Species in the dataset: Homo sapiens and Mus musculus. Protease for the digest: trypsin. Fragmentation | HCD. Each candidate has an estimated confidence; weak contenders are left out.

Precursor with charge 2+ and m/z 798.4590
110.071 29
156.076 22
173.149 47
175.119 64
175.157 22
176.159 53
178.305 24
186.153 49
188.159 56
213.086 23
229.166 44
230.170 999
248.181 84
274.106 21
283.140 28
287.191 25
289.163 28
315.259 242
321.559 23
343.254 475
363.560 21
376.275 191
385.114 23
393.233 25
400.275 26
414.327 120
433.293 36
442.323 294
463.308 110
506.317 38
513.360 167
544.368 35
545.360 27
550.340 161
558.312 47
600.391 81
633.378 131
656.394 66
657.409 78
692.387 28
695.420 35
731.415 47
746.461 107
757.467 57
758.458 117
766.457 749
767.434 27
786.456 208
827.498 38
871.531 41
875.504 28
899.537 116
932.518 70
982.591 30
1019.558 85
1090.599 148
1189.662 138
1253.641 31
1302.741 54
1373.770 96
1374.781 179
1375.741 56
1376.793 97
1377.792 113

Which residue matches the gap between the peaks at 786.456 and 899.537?
The difference is 113.081, which corresponds to leucine or isoleucine (L/I), residue mass 113.084.

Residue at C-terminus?
Lysine, symbol K.

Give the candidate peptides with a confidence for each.
1. [TMT6plex]-LVASGELM[Oxidation]SSK[TMT6plex], very high

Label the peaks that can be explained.
230.170 [cleaved tag], 315.259 [a(1)], 343.254 [b(1)], 376.275 [y(1)], 414.327 [a(2)], 442.323 [b(2)], 463.308 [y(2)], 513.360 [b(3)], 550.340 [y(3)], 600.391 [b(4)], 633.378 [y(4)-CH4SO], 657.409 [b(5)], 746.461 [y(5)-CH4SO], 758.458 [a(6)], 766.457 [p-CH4SO^2+], 786.456 [b(6)], 875.504 [y(6)-CH4SO], 899.537 [b(7)], 1019.558 [y(8)-CH4SO], 1090.599 [y(9)-CH4SO], 1189.662 [y(10)-CH4SO]

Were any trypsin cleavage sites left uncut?
No site was missed.

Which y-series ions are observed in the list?
y1, y2 and y3.

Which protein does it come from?
U5 small nuclear ribonucleoprotein 200 kDa helicase (SNRNP200, O75643, Homo sapiens), residues 244 to 254; number of other genes with the same peptide: 1.

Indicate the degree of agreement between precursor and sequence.
Theory gives m/z 798.4576; the error is then +1.8 ppm.